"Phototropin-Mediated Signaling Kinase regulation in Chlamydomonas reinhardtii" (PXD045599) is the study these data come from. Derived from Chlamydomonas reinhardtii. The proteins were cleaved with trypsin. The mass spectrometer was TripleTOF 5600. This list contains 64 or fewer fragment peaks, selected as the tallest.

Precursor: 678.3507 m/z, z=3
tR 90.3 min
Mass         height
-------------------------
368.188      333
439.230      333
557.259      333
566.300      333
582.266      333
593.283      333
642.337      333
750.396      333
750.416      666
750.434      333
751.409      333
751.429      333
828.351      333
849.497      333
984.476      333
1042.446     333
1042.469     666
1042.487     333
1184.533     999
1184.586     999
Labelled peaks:
* 750.416 = y8
* 849.497 = y9 +V
* 1042.469 = b10
* 1184.533 = b12 +AA
* 566.300 = b6-H2O
Rank 1: IPNATSEDVDAAVAAATAAFK, toss-up
Observed mass: 2032.030 Da